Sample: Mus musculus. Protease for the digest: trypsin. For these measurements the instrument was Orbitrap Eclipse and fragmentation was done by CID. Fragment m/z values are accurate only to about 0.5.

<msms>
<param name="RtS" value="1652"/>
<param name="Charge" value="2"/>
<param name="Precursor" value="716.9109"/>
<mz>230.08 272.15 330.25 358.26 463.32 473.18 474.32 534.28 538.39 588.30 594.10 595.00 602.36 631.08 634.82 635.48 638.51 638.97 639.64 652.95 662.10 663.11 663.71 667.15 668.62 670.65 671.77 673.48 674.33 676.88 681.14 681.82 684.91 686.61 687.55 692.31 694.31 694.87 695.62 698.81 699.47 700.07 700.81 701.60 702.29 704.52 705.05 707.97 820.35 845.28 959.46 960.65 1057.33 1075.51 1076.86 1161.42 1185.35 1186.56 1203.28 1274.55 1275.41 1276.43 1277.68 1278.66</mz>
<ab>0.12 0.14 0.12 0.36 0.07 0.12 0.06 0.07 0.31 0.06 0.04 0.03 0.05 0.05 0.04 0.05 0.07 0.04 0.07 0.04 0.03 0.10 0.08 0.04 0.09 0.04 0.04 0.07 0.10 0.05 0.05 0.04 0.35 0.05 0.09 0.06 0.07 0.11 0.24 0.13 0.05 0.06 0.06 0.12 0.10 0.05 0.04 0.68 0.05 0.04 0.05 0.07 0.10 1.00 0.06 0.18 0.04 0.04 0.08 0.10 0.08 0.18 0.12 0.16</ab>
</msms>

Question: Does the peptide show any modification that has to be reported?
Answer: Yes, it bears a TMT 6/10/11-plex tag on the N-terminus and a TMT 6/10/11-plex tag on K10.

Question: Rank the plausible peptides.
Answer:
* [+229.1629]-QPGTGQTASK[+229.1629]	very high

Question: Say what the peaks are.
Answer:
mz,ion
330.25,a1
358.26,b1
463.32,y2
534.28,y3
538.39,y9^2
635.48,y4
707.97,precursor-H2O^2
820.35,y6
1057.33,b9
1075.51,y9

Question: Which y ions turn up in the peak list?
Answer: y2, y3, y4, y6 and y9.

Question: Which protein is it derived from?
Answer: Cortactin-binding protein 2 (Cttnbp2, B9EJA2), residues 1368 to 1377 (shared; other genes: 1).

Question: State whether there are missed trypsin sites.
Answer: None were missed.